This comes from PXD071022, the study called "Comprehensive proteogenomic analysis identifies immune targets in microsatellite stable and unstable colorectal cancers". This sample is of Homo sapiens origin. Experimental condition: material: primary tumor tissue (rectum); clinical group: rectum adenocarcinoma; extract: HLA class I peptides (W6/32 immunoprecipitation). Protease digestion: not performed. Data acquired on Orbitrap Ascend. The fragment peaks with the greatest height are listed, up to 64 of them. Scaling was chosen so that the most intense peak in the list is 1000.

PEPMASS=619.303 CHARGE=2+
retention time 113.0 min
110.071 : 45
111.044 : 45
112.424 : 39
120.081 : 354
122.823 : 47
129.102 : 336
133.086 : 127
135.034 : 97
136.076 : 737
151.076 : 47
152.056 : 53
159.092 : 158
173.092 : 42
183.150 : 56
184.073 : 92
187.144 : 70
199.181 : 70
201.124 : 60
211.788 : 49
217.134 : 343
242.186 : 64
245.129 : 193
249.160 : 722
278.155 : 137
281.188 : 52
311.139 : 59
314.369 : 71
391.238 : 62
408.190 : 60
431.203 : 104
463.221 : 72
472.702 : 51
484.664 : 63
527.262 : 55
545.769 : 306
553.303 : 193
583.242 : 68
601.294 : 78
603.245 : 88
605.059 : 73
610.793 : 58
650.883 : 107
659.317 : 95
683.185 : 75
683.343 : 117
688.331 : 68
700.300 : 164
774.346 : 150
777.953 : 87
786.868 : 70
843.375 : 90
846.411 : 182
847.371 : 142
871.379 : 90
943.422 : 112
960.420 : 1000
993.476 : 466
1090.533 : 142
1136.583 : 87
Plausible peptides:
- FPFYYEIKM (confidence 0.99)
Formula: C63H84N10O14S; Theoretical neutral mass: 1236.5889 Da; From protein: Receptor expression-enhancing protein 4 (REEP4, Q9H6H4); Observed mass: 1236.591 Da; Residues whose order the peaks leave open: Y5-E6, K8-M9
Ions assigned: imm(F) 120.081; imm(Y) 136.076; a2 217.134; b2 245.129; y2 278.155; y3 391.238; int(PFY) 408.190; y8++ 545.769; int(FYYE) 603.245; parent-NH3++ 610.793; y5 683.343; int(PFYYE) 700.300; y6 846.411; b6 847.371; y7 993.476; y8 1090.533